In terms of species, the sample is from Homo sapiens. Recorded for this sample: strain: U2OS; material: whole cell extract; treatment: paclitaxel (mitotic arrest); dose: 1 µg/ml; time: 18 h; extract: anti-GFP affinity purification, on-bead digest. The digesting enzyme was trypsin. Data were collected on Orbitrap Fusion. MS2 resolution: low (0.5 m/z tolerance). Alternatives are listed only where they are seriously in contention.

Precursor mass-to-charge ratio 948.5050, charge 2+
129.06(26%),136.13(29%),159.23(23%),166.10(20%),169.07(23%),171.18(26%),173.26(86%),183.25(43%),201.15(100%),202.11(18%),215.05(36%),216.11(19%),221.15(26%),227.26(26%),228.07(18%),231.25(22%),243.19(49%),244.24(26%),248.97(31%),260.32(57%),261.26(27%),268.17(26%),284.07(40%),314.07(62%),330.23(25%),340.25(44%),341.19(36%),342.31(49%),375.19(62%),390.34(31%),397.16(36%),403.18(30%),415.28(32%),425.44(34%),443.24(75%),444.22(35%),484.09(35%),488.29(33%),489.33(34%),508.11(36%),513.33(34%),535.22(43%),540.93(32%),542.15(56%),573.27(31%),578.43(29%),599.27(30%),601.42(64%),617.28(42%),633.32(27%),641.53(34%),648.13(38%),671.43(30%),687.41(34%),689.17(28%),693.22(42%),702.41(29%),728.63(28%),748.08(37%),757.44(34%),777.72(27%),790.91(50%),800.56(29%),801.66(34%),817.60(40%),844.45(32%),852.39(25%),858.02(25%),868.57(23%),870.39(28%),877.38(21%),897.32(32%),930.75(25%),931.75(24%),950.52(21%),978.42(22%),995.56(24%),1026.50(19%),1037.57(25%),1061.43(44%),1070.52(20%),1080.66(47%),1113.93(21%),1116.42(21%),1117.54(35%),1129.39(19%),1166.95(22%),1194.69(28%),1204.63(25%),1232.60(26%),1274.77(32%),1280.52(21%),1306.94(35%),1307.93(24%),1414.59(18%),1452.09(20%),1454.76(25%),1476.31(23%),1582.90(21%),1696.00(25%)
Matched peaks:
y1-H2O: 129.06
a2: 173.26
b2: 201.15
y2: 260.32
b3: 314.07
y3: 375.19
a4: 415.28
b4: 443.24
y4: 488.29
y5: 601.42
y7: 801.66
y9: 1061.43
y11-NH3: 1232.60
y14: 1582.90
y15: 1696.00
Top hit: SIIEFGSTMESILLDIK (0.99)
Elemental formula: C85H142N18O28S; Explained intensity: 23%; From protein: Serine protease FAM111A (FAM111A, Q96PZ2); Organism: Homo sapiens; Measured neutral mass: 1894.995 Da